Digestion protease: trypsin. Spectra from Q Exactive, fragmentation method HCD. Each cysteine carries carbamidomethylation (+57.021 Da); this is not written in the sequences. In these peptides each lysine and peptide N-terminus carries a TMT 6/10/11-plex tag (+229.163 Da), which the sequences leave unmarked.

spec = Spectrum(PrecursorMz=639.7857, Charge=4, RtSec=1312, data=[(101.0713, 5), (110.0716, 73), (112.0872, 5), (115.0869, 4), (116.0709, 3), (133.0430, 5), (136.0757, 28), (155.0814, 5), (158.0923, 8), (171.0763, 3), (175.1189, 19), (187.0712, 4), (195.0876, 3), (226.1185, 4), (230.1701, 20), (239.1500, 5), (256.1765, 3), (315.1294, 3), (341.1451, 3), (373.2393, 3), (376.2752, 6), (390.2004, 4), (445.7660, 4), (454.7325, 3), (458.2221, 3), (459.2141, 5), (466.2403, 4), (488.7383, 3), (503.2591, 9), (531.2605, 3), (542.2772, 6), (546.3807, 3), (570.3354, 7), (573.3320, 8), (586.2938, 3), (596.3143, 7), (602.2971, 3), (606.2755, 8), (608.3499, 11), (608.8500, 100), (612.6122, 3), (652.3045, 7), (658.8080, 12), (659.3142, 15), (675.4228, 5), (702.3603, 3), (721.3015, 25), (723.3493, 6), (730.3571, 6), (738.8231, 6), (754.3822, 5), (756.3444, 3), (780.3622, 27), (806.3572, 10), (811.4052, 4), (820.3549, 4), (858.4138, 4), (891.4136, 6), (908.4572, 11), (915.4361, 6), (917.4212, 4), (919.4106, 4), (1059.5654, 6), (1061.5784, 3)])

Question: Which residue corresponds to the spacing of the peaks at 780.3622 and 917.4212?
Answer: Peak-to-peak difference 137.0590; matches histidine (H), residue mass 137.0589.

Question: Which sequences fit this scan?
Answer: CTDDVRPQDCYHGAGEQYR
Conf.: 99%

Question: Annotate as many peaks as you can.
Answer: 110.0716 (H immonium), 136.0757 (Y immonium), 780.3622 (y_7), 721.3015 (b_4), 230.1701 (whole tag), 175.1189 (y_1), 659.3142 (b_9^2+ isotope), 658.8080 (b_9^2+), 606.2755 (b_3), 158.0923 (y_1-NH3), 652.3045 (y_5), 738.8231 (b_10^2+), 101.0713 (Q immonium), 133.0430 (C(cam) immonium), 112.0872 (R-NH3 immonium), 459.2141 (y_8^2+), 466.2403 (y_3), 917.4212 (y_8), 187.0712 (GE internal), 226.1185 (PQ internal), 390.2004 (b_1), 195.0876 (HG internal), 341.1451 (PQD internal), 612.6122 (y_15^3+), 488.7383 (b_6^2+), 315.1294 (GEQ internal), 256.1765 (VR internal)

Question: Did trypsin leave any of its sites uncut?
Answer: The peptide contains none.